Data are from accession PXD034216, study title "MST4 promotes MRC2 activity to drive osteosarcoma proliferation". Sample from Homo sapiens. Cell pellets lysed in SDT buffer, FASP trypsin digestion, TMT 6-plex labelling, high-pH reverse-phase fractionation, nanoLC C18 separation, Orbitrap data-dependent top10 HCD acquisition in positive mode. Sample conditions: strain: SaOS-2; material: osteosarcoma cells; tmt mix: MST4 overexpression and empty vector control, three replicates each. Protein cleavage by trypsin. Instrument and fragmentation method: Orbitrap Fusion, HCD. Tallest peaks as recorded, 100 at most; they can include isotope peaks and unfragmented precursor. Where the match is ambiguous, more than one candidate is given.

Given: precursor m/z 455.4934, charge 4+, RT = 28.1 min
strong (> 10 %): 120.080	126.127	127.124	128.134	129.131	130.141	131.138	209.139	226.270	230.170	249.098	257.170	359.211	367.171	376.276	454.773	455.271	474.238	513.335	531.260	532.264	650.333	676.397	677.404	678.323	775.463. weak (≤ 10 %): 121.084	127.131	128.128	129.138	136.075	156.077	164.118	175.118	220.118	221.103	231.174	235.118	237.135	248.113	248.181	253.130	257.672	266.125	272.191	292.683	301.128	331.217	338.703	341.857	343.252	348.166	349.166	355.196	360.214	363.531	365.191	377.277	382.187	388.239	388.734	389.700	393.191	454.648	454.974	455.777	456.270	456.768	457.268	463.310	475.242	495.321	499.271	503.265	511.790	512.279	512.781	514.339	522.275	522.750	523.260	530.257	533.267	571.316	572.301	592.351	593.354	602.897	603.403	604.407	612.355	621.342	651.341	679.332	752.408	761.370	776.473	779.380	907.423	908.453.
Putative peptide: [+229.1629]-EN[+0.9840]GFTQHVYHK[+229.1629]
How sure: confident
PTMs: a TMT 6/10/11-plex tag on the N-terminus, deamidation on N2 and a TMT 6/10/11-plex tag on K11 | Elemental formula: C77[13C]8H125N19[15N]2O23 | Mass error: -1.2 ppm | Bond coverage: 10 of 10 | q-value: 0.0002 | Organism: Homo sapiens
Matched peaks: 120.08 (imm(F)), 121.08 (imm(F) 13C), 126.13 (tag reporter), 127.12 (tag reporter), 127.13 (tag reporter), 128.13 (tag reporter), 128.13 (tag reporter), 129.13 (tag reporter), 129.14 (tag reporter), 130.14 (tag reporter), 131.14 (tag reporter), 136.08 (imm(Y)), 209.14 (int. HV-CO), 230.17 (cleaved tag), 231.17 (cleaved tag 13C), 237.14 (int. HV), 257.17 (y2^2), 257.67 (y2^2 13C), 266.13 (int. QH), 301.13 (int. YH), 331.22 (a1), 338.70 (y3^2), 359.21 (b1), 360.21 (b1 13C), 365.19 (int. QHV), 367.17 (int. TQH), 376.28 (y1), 377.28 (y1 13C), 388.24 (y4^2), 474.24 (b2), 475.24 (b2 13C), 495.32 (y2-H2O), 503.27 (a3), 512.28 (y6-NH3^2), 512.78 (y6-NH3^2 13C), 513.34 (y2), 514.34 (y2 13C), 522.75 (b7^2), 531.26 (b3), 532.26 (b3 13C), 533.27 (b3 13C2), 571.32 (y7^2), 650.33 (a4), 651.34 (a4 13C), 676.40 (y3), 677.40 (y3 13C), 678.32 (b4), 679.33 (b4 13C), 761.37 (b5-H2O), 775.46 (y4), 776.47 (y4 13C), 779.38 (b5), 907.42 (b6)